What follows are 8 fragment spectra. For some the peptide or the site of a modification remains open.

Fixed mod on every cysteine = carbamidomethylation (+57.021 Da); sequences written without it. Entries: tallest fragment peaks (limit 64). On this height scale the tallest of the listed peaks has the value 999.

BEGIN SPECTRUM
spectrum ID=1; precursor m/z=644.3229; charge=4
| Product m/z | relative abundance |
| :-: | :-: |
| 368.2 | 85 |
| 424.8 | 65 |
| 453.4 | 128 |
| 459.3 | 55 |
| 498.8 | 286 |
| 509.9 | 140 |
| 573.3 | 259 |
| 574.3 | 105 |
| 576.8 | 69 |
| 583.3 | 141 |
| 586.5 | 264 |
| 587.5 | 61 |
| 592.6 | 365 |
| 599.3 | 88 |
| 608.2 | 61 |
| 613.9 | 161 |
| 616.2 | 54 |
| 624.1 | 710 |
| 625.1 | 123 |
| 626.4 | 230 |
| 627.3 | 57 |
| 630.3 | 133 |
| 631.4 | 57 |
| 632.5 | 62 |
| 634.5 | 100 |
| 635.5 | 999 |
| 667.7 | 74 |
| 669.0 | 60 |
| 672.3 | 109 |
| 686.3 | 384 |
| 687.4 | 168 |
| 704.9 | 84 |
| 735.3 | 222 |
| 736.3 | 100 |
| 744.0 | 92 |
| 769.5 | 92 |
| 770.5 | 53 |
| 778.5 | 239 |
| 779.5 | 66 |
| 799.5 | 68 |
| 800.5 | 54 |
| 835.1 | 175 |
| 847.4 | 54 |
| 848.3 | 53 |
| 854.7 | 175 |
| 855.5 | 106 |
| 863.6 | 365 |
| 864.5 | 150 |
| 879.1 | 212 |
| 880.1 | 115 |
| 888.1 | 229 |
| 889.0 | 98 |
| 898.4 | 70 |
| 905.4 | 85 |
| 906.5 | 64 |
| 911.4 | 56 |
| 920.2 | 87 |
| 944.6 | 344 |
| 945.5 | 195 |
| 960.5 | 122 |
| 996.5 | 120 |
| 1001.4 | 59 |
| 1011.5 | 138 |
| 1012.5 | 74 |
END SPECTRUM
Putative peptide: HAGGPWELGLCETHQTLINNGLR with an M+1 precursor
Match confidence: 99%
Identified fragments: 368.2 = b7^2, 424.8 = b8^2, 453.4 = b9^2, 459.3 = y4, 509.9 = b10^2, 573.3 = y5, 574.3 = y5 iso1, 592.6 = b16^3, 613.9 = y16^3, 686.3 = y6, 687.4 = y6 iso1, 704.9 = b13^2, 735.3 = b7, 736.3 = b7 iso1, 778.5 = y13^2, 799.5 = y7, 835.1 = y14^2, 863.6 = y15^2, 879.1 = b16-H2O^2, 888.1 = b16^2, 905.4 = b9, 920.2 = y16^2, 944.6 = b17^2

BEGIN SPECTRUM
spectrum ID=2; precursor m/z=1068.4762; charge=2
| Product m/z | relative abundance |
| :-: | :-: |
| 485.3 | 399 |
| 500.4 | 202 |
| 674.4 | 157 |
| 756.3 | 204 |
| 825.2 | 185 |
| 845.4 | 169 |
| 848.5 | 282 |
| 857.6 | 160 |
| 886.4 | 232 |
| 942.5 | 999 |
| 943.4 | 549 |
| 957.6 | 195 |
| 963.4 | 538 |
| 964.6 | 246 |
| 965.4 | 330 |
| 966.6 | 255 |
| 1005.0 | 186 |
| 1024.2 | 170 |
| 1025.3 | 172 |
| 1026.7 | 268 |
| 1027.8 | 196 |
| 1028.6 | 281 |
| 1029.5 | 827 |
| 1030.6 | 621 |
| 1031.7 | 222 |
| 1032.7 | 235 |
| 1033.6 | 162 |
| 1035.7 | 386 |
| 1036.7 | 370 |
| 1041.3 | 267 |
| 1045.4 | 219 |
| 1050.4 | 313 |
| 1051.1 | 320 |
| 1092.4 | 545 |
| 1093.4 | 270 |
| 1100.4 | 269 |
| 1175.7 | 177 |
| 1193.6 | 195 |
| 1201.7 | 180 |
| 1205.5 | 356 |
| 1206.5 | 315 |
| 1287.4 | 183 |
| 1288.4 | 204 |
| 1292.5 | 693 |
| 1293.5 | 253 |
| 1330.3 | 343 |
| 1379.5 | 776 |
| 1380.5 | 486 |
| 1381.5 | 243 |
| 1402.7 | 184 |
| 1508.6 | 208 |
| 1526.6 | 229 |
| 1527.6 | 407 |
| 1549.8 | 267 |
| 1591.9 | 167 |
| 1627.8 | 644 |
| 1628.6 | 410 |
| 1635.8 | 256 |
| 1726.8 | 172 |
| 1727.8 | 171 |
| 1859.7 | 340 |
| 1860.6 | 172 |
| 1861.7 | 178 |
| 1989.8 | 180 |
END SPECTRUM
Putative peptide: GFGFVTM[Oxidation]SSLEDCNNAIEK with an M+1 precursor
Match confidence: 99%
Identified fragments: 756.3 = b7, 825.2 = b8-H2O, 848.5 = y7, 963.4 = y8, 964.6 = y8 iso1, 1092.4 = y9, 1093.4 = y9 iso1, 1205.5 = y10, 1206.5 = y10 iso1, 1287.4 = b12, 1292.5 = y11, 1293.5 = y11 iso1, 1379.5 = y12, 1380.5 = y12 iso1, 1508.6 = y13-H2O, 1526.6 = y13, 1627.8 = y14, 1628.6 = y14 iso1, 1726.8 = y15, 1727.8 = y15 iso1, 1859.7 = b17, 1860.6 = b17 iso1

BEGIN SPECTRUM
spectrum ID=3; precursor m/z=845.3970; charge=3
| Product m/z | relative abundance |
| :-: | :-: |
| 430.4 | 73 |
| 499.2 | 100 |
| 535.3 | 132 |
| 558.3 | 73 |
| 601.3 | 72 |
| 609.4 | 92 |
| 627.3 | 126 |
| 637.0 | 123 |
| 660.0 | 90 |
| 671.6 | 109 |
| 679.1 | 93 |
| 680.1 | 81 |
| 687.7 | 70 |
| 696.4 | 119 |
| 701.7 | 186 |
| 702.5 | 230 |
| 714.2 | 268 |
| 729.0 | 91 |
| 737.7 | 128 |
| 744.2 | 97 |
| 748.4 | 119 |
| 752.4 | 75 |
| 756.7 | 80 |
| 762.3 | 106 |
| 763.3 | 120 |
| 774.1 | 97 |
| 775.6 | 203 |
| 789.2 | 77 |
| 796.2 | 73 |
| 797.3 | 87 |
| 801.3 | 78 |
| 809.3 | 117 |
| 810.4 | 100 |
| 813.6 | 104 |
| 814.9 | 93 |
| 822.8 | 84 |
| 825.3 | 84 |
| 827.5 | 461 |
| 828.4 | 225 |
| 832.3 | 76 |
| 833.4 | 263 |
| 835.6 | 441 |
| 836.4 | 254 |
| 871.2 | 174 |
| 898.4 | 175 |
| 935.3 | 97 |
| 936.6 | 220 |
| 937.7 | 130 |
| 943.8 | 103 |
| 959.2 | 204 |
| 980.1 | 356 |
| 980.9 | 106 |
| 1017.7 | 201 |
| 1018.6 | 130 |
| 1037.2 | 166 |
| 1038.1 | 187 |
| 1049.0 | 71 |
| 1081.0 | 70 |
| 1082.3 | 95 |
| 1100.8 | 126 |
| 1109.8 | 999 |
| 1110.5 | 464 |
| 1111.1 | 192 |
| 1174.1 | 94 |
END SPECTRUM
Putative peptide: WEGSDSMAPAIATGSHTDAIPFSGK with an M+1 precursor
Match confidence: 90%
Identified fragments: 535.3 = y5, 687.7 = b14^2, 835.6 = y17^2, 871.2 = y18^2, 935.3 = y9, 936.6 = y19^2, 943.8 = b19^2, 980.1 = y20^2, 1081.0 = y22^2, 1109.8 = y23^2, 1174.1 = y24^2

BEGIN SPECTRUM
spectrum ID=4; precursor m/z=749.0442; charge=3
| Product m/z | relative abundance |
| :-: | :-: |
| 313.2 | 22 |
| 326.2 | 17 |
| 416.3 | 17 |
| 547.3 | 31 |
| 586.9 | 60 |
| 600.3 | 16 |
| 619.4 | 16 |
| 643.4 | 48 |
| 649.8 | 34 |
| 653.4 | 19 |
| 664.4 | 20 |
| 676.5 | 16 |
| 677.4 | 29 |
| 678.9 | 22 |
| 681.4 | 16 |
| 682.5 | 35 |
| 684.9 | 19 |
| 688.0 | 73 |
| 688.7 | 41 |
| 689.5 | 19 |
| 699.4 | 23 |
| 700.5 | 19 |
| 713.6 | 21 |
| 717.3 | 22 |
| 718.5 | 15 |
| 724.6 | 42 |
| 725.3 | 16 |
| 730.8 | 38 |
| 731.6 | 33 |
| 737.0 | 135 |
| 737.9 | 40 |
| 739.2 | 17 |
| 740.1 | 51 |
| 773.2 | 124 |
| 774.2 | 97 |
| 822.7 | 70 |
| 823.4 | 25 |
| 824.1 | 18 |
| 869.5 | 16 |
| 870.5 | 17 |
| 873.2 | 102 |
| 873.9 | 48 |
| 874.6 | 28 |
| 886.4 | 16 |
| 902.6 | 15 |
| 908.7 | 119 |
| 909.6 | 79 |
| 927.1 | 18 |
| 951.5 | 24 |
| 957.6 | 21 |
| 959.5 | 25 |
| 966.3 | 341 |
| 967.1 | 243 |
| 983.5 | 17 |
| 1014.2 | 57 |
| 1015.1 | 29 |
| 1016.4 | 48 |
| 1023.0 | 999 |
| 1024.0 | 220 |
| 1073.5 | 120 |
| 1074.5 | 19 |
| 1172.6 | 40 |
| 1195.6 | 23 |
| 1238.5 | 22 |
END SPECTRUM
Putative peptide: AQLDATVGIHPSAAEEFVTMR with an M+2 precursor
Match confidence: 90%
Identified fragments: 313.2 = b3, 688.0 = y12^2, 699.4 = b7, 773.2 = y14^2, 822.7 = y15^2, 873.2 = y16^2, 908.7 = y17^2, 966.3 = y18^2, 1172.6 = b12-H2O

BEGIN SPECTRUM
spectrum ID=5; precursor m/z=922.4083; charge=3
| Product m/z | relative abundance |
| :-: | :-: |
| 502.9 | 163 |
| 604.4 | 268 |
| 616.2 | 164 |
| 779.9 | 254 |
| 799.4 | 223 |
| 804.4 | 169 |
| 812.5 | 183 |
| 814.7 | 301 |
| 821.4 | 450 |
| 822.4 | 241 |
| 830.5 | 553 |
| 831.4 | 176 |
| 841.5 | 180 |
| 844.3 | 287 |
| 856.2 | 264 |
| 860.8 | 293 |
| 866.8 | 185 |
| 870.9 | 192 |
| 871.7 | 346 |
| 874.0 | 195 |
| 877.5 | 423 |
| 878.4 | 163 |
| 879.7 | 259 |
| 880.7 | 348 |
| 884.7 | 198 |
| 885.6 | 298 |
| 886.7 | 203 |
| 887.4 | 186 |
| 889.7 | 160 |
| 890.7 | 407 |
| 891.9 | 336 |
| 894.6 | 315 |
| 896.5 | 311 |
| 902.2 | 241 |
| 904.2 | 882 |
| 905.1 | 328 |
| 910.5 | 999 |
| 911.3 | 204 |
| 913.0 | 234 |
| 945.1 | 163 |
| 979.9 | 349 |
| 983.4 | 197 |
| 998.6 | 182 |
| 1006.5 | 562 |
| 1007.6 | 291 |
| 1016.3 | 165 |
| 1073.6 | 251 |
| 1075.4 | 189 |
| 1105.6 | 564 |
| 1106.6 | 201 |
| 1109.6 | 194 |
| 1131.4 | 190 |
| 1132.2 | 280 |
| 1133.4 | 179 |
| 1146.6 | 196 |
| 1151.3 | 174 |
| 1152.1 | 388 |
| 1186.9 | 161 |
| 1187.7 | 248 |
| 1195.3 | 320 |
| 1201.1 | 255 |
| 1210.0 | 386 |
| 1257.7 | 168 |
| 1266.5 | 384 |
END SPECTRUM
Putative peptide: YTEAGM[Oxidation]SDHDAYSNTVECITGVISK with an M+1 precursor
Match confidence: 85%
Identified fragments: 604.4 = y6, 779.9 = b14^2, 821.4 = y15^2, 830.5 = b15^2, 877.5 = y8, 878.4 = y8 iso1, 1006.5 = y9, 1007.6 = y9 iso1, 1105.6 = y10, 1106.6 = y10 iso1, 1131.4 = b20^2, 1266.5 = b23^2

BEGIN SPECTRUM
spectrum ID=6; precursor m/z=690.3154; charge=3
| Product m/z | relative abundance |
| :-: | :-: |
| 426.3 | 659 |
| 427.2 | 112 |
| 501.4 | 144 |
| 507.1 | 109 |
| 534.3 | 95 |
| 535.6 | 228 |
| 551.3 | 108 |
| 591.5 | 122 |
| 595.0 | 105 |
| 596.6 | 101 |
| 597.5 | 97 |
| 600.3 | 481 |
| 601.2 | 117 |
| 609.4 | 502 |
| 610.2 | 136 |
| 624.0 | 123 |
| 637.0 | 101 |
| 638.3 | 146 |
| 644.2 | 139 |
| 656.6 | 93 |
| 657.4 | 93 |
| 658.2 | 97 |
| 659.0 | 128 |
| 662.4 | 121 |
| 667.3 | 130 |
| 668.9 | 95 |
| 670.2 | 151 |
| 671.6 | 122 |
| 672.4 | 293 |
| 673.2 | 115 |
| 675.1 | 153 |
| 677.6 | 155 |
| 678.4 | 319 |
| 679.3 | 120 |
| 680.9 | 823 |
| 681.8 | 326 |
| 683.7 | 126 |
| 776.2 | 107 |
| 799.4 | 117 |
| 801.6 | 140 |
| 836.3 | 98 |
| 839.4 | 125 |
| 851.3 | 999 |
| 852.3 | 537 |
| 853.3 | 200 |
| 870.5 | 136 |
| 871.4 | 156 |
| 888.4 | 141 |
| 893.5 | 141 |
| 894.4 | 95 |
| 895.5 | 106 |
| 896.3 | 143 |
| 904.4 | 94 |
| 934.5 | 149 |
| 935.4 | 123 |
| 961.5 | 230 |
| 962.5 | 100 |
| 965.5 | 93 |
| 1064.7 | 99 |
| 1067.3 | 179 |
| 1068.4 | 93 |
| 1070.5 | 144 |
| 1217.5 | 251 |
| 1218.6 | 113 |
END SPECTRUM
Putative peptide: KVEEALEAMSEPEAM[Oxidation]EMK with an M+1 precursor
Match confidence: 55%
Runners-up: KVEEALEAMSEPEAMEM[Oxidation]K with an M+1 precursor - 35%
Too few site-determining ions to place the modification firmly.
Identified fragments, assuming the first: 426.3 = y7^2, 501.4 = b9^2, 534.3 = y9^2, 609.4 = b11^2, 670.2 = b6, 799.4 = b7, 851.3 = y7, 852.3 = y7 iso1, 870.5 = b8, 961.5 = b17^2 or y17-H2O^2, 1067.3 = y9, 1068.4 = y9 iso1, 1217.5 = b11, 1218.6 = b11 iso1

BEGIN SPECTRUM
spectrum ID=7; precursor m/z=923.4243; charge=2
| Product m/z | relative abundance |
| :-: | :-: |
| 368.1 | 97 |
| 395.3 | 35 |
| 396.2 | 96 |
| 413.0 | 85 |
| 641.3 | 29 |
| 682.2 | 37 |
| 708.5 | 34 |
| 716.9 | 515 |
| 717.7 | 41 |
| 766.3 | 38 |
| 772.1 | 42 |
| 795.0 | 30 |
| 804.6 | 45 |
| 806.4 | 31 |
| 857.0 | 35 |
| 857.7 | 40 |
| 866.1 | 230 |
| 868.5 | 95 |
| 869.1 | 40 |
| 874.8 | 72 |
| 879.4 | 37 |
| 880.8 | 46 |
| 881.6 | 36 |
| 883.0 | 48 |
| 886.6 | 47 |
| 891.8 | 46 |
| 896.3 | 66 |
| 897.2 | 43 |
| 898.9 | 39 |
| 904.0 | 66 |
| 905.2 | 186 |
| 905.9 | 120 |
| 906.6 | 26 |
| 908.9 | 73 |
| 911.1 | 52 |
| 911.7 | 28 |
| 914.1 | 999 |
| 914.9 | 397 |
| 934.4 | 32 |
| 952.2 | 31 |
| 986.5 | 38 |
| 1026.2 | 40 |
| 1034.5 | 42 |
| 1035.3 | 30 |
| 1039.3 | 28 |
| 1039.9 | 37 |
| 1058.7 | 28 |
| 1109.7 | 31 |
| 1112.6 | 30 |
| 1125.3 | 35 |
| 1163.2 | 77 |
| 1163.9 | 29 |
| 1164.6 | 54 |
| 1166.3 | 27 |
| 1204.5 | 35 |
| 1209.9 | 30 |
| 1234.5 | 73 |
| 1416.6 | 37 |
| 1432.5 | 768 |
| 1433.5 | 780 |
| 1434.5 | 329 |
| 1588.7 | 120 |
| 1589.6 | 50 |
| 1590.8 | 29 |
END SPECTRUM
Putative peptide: QQGVPTAETEYFMTDK with an M+1 precursor
Match confidence: 99%
Identified fragments: 396.2 = b4-NH3, 413.0 = b4, 641.3 = y5, 682.2 = b7, 716.9 = y12^2, 766.3 = y13^2, 795.0 = y14^2, 914.1 = prec-H2O^2, 1034.5 = y8, 1204.5 = b11, 1234.5 = y10, 1432.5 = y12, 1433.5 = y12 iso1, 1588.7 = y14, 1589.6 = y14 iso1

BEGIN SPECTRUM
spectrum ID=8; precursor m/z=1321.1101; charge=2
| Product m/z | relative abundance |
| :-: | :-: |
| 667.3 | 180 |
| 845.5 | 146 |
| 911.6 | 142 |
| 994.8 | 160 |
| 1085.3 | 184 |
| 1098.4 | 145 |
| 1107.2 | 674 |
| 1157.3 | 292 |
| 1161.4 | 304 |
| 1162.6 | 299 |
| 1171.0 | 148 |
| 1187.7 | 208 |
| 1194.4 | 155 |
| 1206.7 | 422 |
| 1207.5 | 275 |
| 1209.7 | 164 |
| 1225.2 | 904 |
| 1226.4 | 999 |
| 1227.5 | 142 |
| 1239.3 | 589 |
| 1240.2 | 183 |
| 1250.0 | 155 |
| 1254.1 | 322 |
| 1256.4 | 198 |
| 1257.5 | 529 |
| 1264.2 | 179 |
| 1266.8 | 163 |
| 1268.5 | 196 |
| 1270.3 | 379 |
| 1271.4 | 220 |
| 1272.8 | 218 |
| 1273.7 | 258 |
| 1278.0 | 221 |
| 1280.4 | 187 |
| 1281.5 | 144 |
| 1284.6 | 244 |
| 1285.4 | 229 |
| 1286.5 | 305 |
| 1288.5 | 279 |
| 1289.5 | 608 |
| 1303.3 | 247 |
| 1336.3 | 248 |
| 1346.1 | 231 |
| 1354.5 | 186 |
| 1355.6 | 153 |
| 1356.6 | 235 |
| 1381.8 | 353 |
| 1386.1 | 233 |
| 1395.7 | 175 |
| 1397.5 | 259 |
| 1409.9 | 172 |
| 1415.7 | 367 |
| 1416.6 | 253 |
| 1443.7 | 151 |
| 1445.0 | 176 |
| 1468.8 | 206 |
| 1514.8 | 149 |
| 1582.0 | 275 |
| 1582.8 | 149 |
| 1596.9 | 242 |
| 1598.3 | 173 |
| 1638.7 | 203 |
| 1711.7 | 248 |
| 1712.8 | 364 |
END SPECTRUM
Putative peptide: not identified

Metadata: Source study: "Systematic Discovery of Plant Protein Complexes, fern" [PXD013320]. Sampled organism(s): Ceratopteris richardii. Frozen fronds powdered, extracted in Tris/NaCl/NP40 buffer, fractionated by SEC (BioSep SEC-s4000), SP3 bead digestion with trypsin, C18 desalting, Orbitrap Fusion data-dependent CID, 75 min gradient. Enzymatic digestion was performed using trypsin. Instrument for these spectra: Orbitrap Fusion. MS2 resolution: low (0.5 m/z tolerance).